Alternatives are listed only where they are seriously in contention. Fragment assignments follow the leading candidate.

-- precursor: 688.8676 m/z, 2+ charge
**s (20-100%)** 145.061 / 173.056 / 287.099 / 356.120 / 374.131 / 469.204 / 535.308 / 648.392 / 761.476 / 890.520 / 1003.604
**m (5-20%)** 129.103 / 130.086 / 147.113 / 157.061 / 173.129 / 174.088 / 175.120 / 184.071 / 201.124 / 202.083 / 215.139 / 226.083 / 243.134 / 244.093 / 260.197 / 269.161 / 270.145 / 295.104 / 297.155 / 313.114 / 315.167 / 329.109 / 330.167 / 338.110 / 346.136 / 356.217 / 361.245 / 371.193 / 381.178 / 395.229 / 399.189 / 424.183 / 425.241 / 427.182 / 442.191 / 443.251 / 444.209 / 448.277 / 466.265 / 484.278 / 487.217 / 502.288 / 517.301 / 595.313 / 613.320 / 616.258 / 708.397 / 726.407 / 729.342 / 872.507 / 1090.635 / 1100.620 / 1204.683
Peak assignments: 129.103 is y1-H2O; 130.086 is y1-NH3; 145.061 is a1; 147.113 is y1; 173.056 is b1; 173.129 is internal SI-CO; 174.088 is internal NS-CO; 184.071 is internal NS-H2O; 201.124 is internal SI; 202.083 is internal NS; 215.139 is internal TI; 243.134 is internal IE; 260.197 is y2; 287.099 is b2; 297.155 is internal NSI-H2O; 315.167 is internal NSI; 330.167 is internal SIE; 346.136 is a3; 356.120 is b3-H2O; 356.217 is internal IEI; 361.245 is y3; 374.131 is b3; 443.251 is internal SIEI; 444.209 is internal NSIE; 448.277 is y4; 469.204 is b4-H2O; 487.217 is b4; 517.301 is y5-H2O; 535.308 is y5; 616.258 is b5; 648.392 is y6; 729.342 is b6; 761.476 is y7; 872.507 is y8-H2O; 890.520 is y8; 1003.604 is y9; 1090.635 is y10; 1204.683 is y11
Rank 1: (carb)-ENSIEILSSTIK, 0.99
Modified residues: carbamylation on the N-terminus
Chemical formula: C58H101N15O23
Calculated monoisotopic mass: 1375.7195 Da
Mass error: +0.9 ppm
Explained intensity: 81%
Cleavages seen: 11 of 11
Protein match: CXXC motif containing zinc binding protein (CZIB, Q9NWV4)
Species: Homo sapiens
Observed mass: 1375.721 Da

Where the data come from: The sample derives from Homo sapiens. Experimental condition: clinical group: histologically normal; time: adult; material: CD4+ T cells; extract: basic reversed-phase peptide fractionation; method: basic reversed-phase fractionation, LTQ Orbitrap Elite; fraction: 10. The digestion used trypsin. Precursor fragmentation: HCD.